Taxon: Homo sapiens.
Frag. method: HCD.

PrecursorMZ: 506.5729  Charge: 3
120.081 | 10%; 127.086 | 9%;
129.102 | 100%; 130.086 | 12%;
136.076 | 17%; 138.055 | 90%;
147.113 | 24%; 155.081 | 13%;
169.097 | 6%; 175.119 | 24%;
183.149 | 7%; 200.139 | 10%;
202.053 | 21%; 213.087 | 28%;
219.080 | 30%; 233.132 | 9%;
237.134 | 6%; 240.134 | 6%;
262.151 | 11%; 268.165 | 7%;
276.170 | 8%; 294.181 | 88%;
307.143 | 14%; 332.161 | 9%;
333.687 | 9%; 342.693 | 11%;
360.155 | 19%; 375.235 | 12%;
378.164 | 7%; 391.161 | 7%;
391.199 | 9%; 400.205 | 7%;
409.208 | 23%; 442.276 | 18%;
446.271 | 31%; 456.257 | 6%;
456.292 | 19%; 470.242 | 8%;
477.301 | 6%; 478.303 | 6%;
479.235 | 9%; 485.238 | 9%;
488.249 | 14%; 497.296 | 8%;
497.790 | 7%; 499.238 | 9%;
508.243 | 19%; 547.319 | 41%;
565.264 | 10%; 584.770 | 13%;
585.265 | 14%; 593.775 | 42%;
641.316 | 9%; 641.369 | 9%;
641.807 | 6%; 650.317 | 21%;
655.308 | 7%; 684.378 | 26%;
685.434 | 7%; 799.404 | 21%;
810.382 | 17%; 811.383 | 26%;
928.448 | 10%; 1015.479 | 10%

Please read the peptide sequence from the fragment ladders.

A neutral mass of 1516.697 Da follows from the precursor at m/z 506.5729 with charge 3+.

Reading the y ions from the C-terminus, with water plus a proton (19.018) as the start:
y1 175.119: +156.101 = R
y2 262.151: +87.032 = S
y3 375.235: +113.084 = L/I
y4 446.271: +71.036 = A
y5 547.319: +101.048 = T
y6 684.378: +137.059 = H
y7 799.404: +115.026 = D
y8 928.448: +129.044 = E
y9 1015.479: +87.031 = S
From the final y ion to the whole peptide (MH+): 502.23 = a stretch that the mass alone does not identify

b series, reading in from the N-terminus, initial value a proton (1.007):
b2 219.080: +218.073 = a gap (could be A + M(+15.99), or M + S, in either order)
b3 332.161: +113.081 = L/I

Given the precursor mass, the b ion at 332.161 and the y ion at 1015.479 break bonds that are 171.07 apart: a gap (could be G + N, in either order)

Putting the steps together: [218.073]L[171.07]SEDHTALSR. This is not a full sequence. L is written for L/I.

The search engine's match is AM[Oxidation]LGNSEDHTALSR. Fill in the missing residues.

Gap 218.073 -> AM[Oxidation] (218.073)
Gap 171.07 -> GN (171.064)
Its calculated mass is 1516.694 Da, and the precursor gives 1516.697.

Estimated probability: 99%
Interpreted peaks:
- 175.119: y1+ +R
- 262.151: y2+ +S
- 375.235: y3+ +L
- 446.271: y4+ +A
- 547.319: y5+ +T
- 684.378: y6+ +H
- 342.693: y6++
- 799.404: y7+ +D
- 400.205: y7++
- 928.448: y8+ +E
- 1015.479: y9+ +S
- 508.243: y9++
- 565.264: y10++ +N
- 593.775: y11++ +G
- 650.317: y12++ +L
- 219.080: b2+ +AM[Oxidation]
- 332.161: b3+ +L
- 333.687: y6-H2O++
- 391.199: y7-H2O++
- 499.238: y9-H2O++
- 584.770: y11-H2O++
- 585.265: y11-NH3++
- 641.316: y12-H2O++
- 641.807: y12-NH3++
- 155.081: b2-CH4SO+
- 268.165: b3-CH4SO+
- 655.308: b7-CH4SO+
- 485.238: prec-CH4SO+++